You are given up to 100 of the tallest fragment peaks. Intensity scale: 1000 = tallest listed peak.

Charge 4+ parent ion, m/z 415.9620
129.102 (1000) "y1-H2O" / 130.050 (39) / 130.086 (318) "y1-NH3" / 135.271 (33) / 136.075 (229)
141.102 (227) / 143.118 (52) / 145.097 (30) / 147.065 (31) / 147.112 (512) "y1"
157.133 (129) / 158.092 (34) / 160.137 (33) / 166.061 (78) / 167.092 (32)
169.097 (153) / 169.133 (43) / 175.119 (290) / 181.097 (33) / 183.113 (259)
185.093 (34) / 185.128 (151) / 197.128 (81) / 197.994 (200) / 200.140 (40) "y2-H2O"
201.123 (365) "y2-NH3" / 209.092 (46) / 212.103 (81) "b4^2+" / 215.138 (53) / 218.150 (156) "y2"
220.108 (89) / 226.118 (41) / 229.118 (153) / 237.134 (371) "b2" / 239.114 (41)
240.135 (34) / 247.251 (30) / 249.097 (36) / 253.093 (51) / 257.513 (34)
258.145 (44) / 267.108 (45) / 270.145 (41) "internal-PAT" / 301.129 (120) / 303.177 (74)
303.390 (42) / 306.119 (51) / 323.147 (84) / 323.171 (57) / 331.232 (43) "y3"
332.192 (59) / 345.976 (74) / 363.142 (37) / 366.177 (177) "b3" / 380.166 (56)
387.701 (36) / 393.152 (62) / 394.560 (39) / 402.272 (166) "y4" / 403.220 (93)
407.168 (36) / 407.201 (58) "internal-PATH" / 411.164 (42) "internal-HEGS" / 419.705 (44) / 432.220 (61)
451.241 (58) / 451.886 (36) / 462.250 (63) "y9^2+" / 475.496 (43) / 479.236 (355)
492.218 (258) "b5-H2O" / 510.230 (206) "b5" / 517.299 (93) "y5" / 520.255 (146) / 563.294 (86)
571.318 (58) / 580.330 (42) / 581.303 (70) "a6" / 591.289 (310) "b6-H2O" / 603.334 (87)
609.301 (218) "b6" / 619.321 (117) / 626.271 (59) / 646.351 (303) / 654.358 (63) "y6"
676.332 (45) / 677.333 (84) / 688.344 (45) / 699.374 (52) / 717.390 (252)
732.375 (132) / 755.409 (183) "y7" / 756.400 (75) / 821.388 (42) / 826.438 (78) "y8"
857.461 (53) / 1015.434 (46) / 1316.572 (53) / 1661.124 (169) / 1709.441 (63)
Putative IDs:
  VHEGSVEPATHN[+0.9840]ALAK | 0.99
Explained intensity: 43%; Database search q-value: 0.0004; Protein: Clathrin heavy chain (A0A3Q0KQD5); Protein positions: 867-882; Measured neutral mass: 1659.819 Da; Stretches of unproven order: V1-H2

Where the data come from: Organism(s): Schistosoma mansoni. Sample conditions: material: esophageal fragment of adult worm; time: adult, 45 days after mouse infection. Protease used: trypsin. The mass spectrometer used for acquisition was Q Exactive HF.